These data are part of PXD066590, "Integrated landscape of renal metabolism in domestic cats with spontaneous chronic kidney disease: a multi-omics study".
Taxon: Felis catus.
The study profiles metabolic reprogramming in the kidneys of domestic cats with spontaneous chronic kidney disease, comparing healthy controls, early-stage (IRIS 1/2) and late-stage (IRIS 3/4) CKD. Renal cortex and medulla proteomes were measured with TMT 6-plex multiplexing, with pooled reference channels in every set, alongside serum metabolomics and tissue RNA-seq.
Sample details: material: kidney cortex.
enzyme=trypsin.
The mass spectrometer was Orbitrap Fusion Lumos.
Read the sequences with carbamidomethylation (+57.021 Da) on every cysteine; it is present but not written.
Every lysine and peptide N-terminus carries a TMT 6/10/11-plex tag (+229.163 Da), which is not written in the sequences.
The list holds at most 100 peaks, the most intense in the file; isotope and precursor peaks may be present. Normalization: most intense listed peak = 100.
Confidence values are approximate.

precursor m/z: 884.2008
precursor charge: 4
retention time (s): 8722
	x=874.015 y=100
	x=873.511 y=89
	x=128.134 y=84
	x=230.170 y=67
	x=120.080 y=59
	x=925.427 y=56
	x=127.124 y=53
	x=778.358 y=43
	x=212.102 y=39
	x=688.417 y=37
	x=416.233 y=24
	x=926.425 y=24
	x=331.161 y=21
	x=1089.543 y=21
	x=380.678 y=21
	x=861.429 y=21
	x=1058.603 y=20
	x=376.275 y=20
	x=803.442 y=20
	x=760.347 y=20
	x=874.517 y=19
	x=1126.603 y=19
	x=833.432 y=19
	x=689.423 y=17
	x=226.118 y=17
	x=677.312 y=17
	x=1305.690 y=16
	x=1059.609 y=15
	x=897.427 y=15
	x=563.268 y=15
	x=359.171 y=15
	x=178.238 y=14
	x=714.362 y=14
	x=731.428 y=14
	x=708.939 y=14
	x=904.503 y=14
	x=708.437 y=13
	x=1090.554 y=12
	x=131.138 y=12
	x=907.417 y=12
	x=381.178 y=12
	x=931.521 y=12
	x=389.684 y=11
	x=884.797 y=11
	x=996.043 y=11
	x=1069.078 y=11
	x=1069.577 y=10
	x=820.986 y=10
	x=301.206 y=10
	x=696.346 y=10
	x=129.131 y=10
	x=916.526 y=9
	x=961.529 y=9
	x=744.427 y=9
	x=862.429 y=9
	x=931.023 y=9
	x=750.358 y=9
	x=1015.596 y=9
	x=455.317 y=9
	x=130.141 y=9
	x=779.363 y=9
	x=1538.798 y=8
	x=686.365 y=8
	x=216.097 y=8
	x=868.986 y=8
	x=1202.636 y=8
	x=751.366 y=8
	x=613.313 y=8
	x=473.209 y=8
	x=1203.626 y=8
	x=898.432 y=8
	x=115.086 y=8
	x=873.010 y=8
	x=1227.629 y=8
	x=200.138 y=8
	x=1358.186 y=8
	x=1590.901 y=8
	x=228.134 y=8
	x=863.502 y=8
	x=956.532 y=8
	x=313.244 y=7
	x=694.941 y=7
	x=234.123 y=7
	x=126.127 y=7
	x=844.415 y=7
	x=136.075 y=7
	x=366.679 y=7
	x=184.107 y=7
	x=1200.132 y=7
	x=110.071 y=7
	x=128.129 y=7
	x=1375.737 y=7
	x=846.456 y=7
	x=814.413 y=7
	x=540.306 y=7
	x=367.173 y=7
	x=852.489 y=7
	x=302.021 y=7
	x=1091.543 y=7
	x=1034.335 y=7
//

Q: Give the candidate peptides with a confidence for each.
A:
1. ADM[+15.9949]NTFPNFNFEDPKFEVIDKPQS [99%]

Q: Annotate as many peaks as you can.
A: 874.02 -> y11²⁺+i; 873.51 -> y11²⁺; 128.13 -> reporter; 230.17 -> cleaved tag; 120.08 -> imm(F); 925.43 -> b6; 127.12 -> reporter; 778.36 -> b5; 688.42 -> y4; 416.23 -> b2; 926.43 -> b6+i; 331.16 -> y3; 861.43 -> b6-CH4SO; 803.44 -> y5; 760.35 -> b5-H2O; 874.52 -> y11²⁺+2i; 689.42 -> y4+i; 677.31 -> b4; 897.43 -> a6; 563.27 -> b3; 359.17 -> FPN internal; 714.36 -> b5-CH4SO; 731.43 -> PKFE internal; 131.14 -> reporter; 907.42 -> b6-H2O; 931.52 -> y12²⁺+i; 1069.08 -> y14²⁺; 1069.58 -> y14²⁺+i; 301.21 -> b1; 129.13 -> reporter; 916.53 -> y6; 862.43 -> b6-CH4SO+i; 931.02 -> y12²⁺; 750.36 -> a5; 1015.60 -> y7; 130.14 -> reporter; 779.36 -> b5+i; 216.10 -> y2-H2O; 751.37 -> a5+i; 613.31 -> b4-CH4SO; 473.21 -> PNFN internal; 898.43 -> a6+i; 126.13 -> reporter; 128.13 -> reporter